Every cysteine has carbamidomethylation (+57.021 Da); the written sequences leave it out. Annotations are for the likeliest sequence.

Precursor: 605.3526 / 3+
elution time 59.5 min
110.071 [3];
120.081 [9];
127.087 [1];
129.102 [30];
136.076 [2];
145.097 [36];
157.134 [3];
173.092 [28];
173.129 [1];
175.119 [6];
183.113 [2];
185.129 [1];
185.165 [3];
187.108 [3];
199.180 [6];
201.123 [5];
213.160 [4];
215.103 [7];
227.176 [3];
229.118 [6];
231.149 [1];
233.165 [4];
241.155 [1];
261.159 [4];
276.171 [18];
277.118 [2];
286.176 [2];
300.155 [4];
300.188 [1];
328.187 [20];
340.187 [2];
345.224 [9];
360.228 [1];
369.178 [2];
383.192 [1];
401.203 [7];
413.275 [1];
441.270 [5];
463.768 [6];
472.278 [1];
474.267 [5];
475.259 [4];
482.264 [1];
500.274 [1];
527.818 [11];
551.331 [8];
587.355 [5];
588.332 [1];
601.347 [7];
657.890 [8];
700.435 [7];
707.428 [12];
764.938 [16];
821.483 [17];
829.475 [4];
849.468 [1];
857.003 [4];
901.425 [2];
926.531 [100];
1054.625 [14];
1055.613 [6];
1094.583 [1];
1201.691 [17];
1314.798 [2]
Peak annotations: {"F immonium": 120.08, "a(2)": 145.10, "int(AL-28)": 157.13, "b(2)": 173.09, "y(1)": 175.12, "int(AL)": 185.13, "int(VI-28)": 185.17, "int(DV-28)": 187.11, "int(LL-28)": 199.18, "int(LD-28)": 201.12, "int(VI)": 213.16, "int(DV)": 215.10, "int(LL)": 227.18, "int(LD)": 229.12, "int(IF-28)": 233.17, "int(IF)": 261.16, "int(FK)": 276.17, "b(3)": 286.18, "int(ALD)": 300.16, "int(LDV)": 328.19, "int(PEL)": 340.19, "y(3)": 345.22, "int(VIF)": 360.23, "b(4)-18": 383.19, "b(4)": 401.20, "int(LDVI)": 441.27, "y(8)^2": 463.77, "a(5)": 472.28, "y(4)": 474.27, "b(5)-18": 482.26, "b(5)": 500.27, "y(9)^2": 527.82, "y(5)": 587.36, "y(10)^2": 601.35, "y(11)^2": 657.89, "y(6)": 700.44, "y(12)^2": 707.43, "y(13)^2": 764.94, "y(14)^2": 821.48, "y(7)": 829.48, "y(15)^2": 857.00, "y(8)": 926.53, "y(9)": 1054.63, "y(10)": 1201.69}
Proposed peptide: TALDVIFKPELLEGIR
Estimated confidence: confident, 99%
Calculated monoisotopic mass: 1813.0349 Da | Share of listed intensity explained: 86% | Protein: Xaa-Arg dipeptidase (PM20D2, Q8IYS1) | Residues: 404-419 | Protein's organism: Homo sapiens

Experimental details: This one is from Homo sapiens. Fragmentation was carried out by HCD.